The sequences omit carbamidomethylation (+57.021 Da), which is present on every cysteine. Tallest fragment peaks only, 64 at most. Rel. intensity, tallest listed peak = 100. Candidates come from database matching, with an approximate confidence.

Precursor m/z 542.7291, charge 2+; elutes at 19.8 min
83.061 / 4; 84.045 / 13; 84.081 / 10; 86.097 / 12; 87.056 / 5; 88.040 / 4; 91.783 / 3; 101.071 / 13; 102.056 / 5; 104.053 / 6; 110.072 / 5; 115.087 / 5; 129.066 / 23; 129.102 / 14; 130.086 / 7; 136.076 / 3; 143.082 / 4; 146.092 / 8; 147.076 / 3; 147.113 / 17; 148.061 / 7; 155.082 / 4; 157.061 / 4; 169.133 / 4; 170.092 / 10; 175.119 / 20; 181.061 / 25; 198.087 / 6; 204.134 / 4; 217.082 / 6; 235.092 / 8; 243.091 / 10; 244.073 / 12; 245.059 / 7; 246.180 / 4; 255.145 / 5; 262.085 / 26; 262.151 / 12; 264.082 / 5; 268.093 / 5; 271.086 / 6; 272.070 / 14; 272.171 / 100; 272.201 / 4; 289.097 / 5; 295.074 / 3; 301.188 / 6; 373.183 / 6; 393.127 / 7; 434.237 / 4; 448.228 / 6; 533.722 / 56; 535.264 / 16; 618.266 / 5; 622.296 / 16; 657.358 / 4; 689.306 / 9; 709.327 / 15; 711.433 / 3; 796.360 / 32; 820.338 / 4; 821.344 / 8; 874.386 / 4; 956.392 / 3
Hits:
* QCSSSSWSR (99%)
Modified residues: only the fixed ones | Calculated monoisotopic mass: 1083.4404 Da | Precursor mass error: +3.0 ppm | Explained intensity: 33% | Bonds covered: 8 of 8 | Source protein: Basement membrane-specific heparan sulfate proteoglycan core protein (Hspg2, Q05793) | Protein's organism: Mus musculus
Identified fragments: 84.05 (Imm-Q-17) | 101.07 (a1) | 175.12 (y1) | 262.15 (y2) | 271.09 (b2-18) | 272.07 (b2-17) | 289.10 (b2) | 448.23 (y3) | 533.72 (precursor-18^2) | 535.26 (y4) | 622.30 (y5) | 709.33 (y6) | 796.36 (y7) | 956.39 (y8)

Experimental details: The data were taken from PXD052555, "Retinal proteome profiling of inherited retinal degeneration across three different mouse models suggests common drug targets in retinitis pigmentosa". In terms of species, the sample is from Mus musculus. The sample: material: retina; genotype: Pde6b rd10 homozygous; health: retinitis pigmentosa model; time: postnatal day 38; setting: dark rearing to postnatal day 28, then cyclic light rearing for 9 days; sex: male. The enzyme used for digestion was trypsin. Mass spectrometer: Q Exactive. Fragmentation method: HCD.